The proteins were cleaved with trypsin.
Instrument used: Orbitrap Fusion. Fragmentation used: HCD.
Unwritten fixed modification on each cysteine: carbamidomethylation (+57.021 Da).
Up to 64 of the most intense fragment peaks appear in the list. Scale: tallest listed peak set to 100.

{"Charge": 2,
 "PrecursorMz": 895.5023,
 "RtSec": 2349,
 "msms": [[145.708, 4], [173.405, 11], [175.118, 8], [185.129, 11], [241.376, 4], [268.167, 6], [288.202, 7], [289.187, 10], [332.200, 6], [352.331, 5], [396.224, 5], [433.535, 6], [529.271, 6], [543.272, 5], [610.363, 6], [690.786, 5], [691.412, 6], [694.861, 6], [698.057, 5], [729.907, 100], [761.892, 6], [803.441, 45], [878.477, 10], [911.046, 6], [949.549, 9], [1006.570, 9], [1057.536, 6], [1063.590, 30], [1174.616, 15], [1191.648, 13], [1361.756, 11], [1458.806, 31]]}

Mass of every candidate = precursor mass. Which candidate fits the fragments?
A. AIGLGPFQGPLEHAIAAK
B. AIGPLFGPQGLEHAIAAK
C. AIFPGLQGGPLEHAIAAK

Final answer: C, AIFPGLQGGPLEHAIAAK. b and y ions with a match: 7 for A, 6 for B and 12 for C.

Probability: 99%
Ion assignments: 185.129 b2, 268.167 internal PGL, 289.187 y3, 332.200 b3, 396.224 internal PGLQ, 610.363 y6, 729.907 y15^2, 803.441 y16^2, 949.549 y9, 1006.570 y10, 1063.590 y11, 1174.616 y12-NH3, 1191.648 y12, 1361.756 y14, 1458.806 y15